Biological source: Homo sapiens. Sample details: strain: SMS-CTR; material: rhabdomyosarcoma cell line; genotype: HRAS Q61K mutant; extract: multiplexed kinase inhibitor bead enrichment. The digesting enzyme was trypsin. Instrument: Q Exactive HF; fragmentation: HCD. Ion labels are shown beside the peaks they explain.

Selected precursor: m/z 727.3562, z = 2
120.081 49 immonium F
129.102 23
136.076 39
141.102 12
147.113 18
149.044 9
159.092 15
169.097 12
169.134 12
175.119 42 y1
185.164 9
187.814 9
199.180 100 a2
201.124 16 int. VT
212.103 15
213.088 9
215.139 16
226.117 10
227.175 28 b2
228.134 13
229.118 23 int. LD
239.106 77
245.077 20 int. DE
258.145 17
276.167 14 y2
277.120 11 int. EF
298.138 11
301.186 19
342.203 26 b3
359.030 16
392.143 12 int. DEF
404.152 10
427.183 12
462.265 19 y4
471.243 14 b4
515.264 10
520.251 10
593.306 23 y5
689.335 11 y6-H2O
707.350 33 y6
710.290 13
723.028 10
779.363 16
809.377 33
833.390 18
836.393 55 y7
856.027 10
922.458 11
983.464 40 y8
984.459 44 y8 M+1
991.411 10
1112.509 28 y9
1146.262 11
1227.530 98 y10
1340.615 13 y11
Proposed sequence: LLDEFENMSVTR (confident, 99%)
Modified residues: none
Backbone bonds with an ion: 10 of 11
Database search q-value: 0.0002
From protein: Serine/threonine-protein kinase PAK 4 (PAK4, O96013)
Protein positions: 85-96
Measured neutral mass: 1452.698 Da
Termini: one end was not made by the enzyme
Order not fixed by the main ion series: S9-V10